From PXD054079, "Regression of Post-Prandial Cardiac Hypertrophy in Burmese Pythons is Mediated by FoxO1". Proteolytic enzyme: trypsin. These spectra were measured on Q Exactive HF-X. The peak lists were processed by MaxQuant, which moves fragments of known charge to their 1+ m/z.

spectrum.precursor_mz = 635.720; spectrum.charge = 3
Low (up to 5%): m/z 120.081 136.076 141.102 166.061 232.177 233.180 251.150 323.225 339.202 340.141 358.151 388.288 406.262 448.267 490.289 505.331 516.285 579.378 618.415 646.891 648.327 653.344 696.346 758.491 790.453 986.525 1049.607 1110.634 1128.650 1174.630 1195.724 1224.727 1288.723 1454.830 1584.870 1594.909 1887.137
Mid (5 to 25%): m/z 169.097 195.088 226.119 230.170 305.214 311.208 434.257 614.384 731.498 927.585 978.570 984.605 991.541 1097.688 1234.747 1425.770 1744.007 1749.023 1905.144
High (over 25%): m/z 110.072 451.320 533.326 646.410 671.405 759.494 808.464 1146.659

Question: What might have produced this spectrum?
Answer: [+304.2071]-EVLIPAGIHGYK[+304.2071]
Conf.: very strong

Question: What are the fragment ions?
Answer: 759.49 b4, 646.41 b3, 110.07 immonium H, 671.41 y3, 808.46 y4, 1146.66 y8, 533.33 b2, 451.32 y1, 226.12 int(PAG), 614.38 y2, 434.26 b1, 984.61 b7, 1905.14 parent, 195.09 int(HG), 1097.69 b8, 731.50 a4, 169.10 int(PA), 927.59 b6, 1234.75 b9, 978.57 y6, 305.21 tag ion, 618.42 a3, 1049.61 y7, 339.20 int(IPAG), 505.33 a2, 790.45 y4-H2O, 141.10 int(PA-CO), 358.15 int(HGY), 251.15 int(IH), 136.08 immonium Y, 406.26 a1, 1454.83 b11

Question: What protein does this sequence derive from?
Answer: Large ribosomal subunit protein mL37 (MRPL37, A0A9F3QS82), residues 345 to 356.

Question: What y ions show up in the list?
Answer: y1, y2, y3, y4, y6, y7 and y8.

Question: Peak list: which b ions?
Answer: b1, b2, b3, b4, b6, b7, b8, b9 and b11.

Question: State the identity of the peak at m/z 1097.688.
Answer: It is b8 at m/z 1097.688: the first 8 residues (EVLIPAGI), charge 1+.